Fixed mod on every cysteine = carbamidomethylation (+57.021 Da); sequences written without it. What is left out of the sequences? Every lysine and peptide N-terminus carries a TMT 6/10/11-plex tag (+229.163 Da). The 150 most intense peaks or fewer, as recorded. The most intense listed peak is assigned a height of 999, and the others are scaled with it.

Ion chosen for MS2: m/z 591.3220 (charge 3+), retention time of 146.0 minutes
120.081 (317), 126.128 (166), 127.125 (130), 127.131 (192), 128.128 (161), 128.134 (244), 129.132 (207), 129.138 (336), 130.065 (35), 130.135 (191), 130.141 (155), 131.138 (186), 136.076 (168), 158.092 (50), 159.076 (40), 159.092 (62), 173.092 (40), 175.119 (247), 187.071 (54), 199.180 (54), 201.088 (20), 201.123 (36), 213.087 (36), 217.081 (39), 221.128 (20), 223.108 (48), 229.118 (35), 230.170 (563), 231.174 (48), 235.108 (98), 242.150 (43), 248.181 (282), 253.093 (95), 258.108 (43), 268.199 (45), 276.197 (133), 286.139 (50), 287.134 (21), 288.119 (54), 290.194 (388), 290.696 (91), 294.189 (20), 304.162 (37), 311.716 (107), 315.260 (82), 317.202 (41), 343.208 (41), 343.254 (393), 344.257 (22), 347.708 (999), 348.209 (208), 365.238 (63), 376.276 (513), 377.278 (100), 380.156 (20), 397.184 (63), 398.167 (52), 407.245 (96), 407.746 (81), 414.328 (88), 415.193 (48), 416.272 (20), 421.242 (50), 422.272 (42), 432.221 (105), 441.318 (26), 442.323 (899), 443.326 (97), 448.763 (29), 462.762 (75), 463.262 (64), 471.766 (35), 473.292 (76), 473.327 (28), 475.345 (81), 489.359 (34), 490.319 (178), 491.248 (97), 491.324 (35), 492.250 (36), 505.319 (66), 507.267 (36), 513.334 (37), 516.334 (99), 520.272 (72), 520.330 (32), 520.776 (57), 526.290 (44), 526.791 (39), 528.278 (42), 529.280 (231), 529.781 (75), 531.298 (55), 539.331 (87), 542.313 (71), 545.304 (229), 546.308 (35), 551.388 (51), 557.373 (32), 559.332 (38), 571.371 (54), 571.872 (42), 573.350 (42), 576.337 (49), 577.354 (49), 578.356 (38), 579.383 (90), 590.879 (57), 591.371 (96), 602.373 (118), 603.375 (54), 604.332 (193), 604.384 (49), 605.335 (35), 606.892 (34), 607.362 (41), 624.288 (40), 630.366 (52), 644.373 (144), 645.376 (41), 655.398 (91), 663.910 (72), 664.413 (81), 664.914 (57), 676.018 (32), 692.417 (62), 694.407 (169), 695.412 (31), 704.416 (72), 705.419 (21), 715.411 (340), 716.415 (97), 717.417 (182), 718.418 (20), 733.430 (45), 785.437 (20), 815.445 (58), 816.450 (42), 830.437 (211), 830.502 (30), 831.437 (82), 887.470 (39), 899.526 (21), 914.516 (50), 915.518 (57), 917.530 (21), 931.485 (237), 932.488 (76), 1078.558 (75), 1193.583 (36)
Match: LVHDFTDAVIQER - 0.99
Modified residues: only the fixed ones
Theoretical neutral mass: 1770.9467 Da
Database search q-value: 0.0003
Order not fixed by the main ion series: none
Identified fragments: 120.081 immonium F | 126.128 tag reporter | 127.125 tag reporter | 127.131 tag reporter | 128.128 tag reporter | 128.134 tag reporter | 129.132 tag reporter | 129.138 tag reporter | 130.135 tag reporter | 130.141 tag reporter | 131.138 tag reporter | 158.092 y1-NH3 | 159.076 internal DA-CO | 175.119 y1 | 187.071 internal DA | 217.081 internal TD | 230.170 tag ion | 231.174 tag ion 13C | 242.150 internal IQ | 253.093 internal HD | 258.108 internal QE | 286.139 internal DAV | 287.134 y2-NH3 | 288.119 internal TDA | 290.194 b3 2+ | 290.696 b3 2+ 13C | 304.162 y2 | 315.260 a1 | 343.254 b1 | 344.257 b1 13C | 347.708 b4 2+ | 348.209 b4 2+ 13C | 414.328 a2 | 415.193 y3-NH3 | 421.242 b5 2+ | 432.221 y3 | 442.323 b2 | 443.326 b2 13C | 462.762 b6-H2O 2+ | 463.262 b6-H2O 2+ 13C | 471.766 b6 2+ | 520.272 b7-H2O 2+ | 520.776 b7-H2O 2+ 13C | 528.278 y4-NH3 | 529.280 b7 2+ | 529.781 b7 2+ 13C | 545.304 y4 | 546.308 y4 13C | 551.388 a3 | 579.383 b3 | 644.373 y5 | 645.376 y5 13C | 694.407 b4 | 695.412 b4 13C | 715.411 y6 | 716.415 y6 13C | 830.437 y7 | 831.437 y7 13C | 931.485 y8 | 932.488 y8 13C | 1078.558 y9 | 1193.583 y10

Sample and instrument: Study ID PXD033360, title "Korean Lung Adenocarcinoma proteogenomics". Species of origin: Homo sapiens. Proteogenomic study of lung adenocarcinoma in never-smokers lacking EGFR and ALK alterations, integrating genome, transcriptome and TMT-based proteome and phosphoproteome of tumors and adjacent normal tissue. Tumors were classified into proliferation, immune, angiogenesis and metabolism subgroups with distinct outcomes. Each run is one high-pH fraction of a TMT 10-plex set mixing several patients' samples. Protease used: trypsin. Spectra were recorded on Q Exactive using HCD fragmentation.